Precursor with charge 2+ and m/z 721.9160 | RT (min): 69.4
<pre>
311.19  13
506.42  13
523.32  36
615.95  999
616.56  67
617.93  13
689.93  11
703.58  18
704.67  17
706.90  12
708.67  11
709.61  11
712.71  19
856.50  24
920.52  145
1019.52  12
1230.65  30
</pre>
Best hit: LVPNVPFQM[Oxidation]LLR
Posterior probability: 90%
Error: +4.1 ppm
Matched intensity: 83%
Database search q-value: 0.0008
Protein: pyruvate carboxylase (CGI_10017251, K1QHI5)
Location: 819-830
Species: Magallana gigas
Order not fixed by the main ion series: L1-V2, P3-V5, P6-R12
Assigned peaks:
| m/z | ion |
|---|---|
| 523.32 | b5 |
| 615.95 | y10++ |
| 920.52 | y7 |
| 1230.65 | y10 |

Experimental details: This sample is of Magallana gigas origin. Recorded for this sample: material: gill mitochondria. The protein sample was treated with trypsin for digestion. Precursors were fragmented using CID. MS2 resolution: low (0.5 m/z tolerance).